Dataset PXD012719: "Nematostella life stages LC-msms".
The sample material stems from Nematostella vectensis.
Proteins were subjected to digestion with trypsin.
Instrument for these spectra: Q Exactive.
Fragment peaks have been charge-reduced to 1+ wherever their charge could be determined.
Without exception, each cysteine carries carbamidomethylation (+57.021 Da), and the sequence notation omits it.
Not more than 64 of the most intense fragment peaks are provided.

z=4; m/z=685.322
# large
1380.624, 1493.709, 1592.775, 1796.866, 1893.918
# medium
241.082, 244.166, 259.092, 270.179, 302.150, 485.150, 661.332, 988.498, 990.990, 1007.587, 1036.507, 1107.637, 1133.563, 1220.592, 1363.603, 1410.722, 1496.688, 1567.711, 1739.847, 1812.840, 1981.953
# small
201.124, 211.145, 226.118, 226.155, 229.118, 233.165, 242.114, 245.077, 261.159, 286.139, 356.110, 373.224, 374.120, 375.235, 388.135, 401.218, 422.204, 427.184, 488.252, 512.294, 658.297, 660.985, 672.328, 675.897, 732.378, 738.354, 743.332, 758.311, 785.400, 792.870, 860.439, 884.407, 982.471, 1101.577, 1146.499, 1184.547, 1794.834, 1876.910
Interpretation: GVEEEDVSPGFVLCSPHNLCHTVR - near certain
Modifications: only the fixed ones; Backbone bonds with an ion: 15 of 23; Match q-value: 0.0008
Assignments: 1893.918 y16, 1493.709 y12, 1796.866 y15, 1380.624 y11, 1592.775 y13, 1133.563 y9, 1220.592 y10, 1739.847 y14, 1036.507 y8, 241.082 int. EE-H2O, 1363.603 y11-NH3, 259.092 int. EE, 302.150 int. PGF, 660.985 y17 3+, 672.328 y5, 785.400 y6, 401.218 int. PGFV, 286.139 b3, 356.110 int. EED-H2O, 245.077 int. ED, 738.354 y12-H2O 2+, 512.294 y4, 388.135 int. EEE, 375.235 y3, 229.118 int. VE, 1146.499 b11, 242.114 int. SPG, 201.124 int. TV, 982.471 y17-NH3 2+, 1876.910 y16-NH3, 758.311 b7, 374.120 int. EED